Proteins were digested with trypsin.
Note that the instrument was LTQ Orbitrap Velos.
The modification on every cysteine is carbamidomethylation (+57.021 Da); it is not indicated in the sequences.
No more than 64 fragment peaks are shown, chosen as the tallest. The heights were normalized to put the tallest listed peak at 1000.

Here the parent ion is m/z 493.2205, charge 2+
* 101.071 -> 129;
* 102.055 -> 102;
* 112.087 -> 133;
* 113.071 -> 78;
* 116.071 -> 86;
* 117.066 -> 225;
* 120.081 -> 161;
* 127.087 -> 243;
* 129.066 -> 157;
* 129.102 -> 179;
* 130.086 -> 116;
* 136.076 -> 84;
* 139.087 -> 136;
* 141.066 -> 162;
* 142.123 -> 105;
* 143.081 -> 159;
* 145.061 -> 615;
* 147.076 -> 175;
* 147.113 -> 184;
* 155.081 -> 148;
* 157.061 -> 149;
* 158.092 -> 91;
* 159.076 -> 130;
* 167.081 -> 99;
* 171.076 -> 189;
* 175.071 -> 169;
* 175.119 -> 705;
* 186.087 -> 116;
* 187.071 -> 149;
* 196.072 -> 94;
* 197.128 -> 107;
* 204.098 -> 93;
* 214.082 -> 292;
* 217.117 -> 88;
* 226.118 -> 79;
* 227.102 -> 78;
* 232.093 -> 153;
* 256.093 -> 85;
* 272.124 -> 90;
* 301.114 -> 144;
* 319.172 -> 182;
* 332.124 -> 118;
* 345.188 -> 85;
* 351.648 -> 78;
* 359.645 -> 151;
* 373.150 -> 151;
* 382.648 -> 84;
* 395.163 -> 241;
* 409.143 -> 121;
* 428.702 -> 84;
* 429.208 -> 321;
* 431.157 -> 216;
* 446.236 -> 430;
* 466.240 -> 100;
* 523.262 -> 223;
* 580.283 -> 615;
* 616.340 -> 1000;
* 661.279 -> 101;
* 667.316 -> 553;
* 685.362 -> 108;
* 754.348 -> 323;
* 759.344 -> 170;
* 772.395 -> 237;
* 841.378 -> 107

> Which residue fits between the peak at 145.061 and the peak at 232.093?
The gap is 87.032, which matches serine (S), residue mass 87.032.

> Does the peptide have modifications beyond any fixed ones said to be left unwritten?
None to report.

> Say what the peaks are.
175.119 y1, 145.061 b2, 580.283 y6, 667.316 y7, 754.348 y8, 214.082 b3-18, 117.066 a2, 523.262 y5, 319.172 y3, 120.081 imm F, 232.093 b3, 301.114 b4-18, 112.087 imm R-17, 841.378 y9, 466.240 y4, 204.098 a3, 158.092 y1-17

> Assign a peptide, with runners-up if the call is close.
SGSSSGGFGSR
Confidence: 0.99

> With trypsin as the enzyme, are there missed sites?
Count: 0.